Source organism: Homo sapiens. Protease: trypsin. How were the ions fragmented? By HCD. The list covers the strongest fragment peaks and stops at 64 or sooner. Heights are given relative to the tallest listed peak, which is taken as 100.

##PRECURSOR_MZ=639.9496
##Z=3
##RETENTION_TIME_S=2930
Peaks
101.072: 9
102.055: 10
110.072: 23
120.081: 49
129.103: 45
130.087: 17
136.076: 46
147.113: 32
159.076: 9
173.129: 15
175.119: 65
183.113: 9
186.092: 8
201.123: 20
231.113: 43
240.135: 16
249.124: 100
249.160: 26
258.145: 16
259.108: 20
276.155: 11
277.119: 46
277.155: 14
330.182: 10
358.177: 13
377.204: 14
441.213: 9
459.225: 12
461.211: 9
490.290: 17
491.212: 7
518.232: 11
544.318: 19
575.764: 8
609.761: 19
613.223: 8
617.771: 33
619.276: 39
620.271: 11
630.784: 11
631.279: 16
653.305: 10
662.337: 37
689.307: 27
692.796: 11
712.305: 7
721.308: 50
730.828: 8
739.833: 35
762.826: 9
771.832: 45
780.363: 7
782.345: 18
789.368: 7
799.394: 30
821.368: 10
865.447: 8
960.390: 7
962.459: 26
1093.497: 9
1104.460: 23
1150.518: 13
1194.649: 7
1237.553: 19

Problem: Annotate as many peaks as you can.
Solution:
147.113,y1 +K
276.155,y2 +E
377.204,y3 +T
490.290,y4 +L
662.337,y6 +GD
799.394,y7 +H
962.459,y8 +Y
1093.497,y9 +M
1150.518,y10 +G
575.764,y10 2+
1237.553,y11 +S
619.276,y11 2+
692.796,y12 2+ +M[Oxidation]
721.308,y13 2+ +G
771.832,y14 2+ +T
821.368,y15 2+ +V
277.119,b2 +EF
129.103,y1-H2O
130.087,y1-NH3
258.145,y2-H2O
689.307,y13-CH4SO 2+
712.305,y13-H2O 2+
739.833,y14-CH4SO 2+
762.826,y14-H2O 2+
789.368,y15-CH4SO 2+
259.108,b2-H2O
358.177,b3-H2O
459.225,b4-H2O
102.055,a1
249.124,a2
159.076,internal TG
173.129,internal VT-CO
183.113,internal VT-H2O
201.123,internal VT
110.072,immonium H
120.081,immonium F
136.076,immonium Y

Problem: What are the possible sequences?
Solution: EFVTGM[Oxidation]SGMYHGDLTEK
Probability: 99%

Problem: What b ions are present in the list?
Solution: b2.

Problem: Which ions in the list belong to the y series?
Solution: y1, y2, y3, y4, y6, y7, y8, y9, y10, y11, y12, y13, y14 and y15.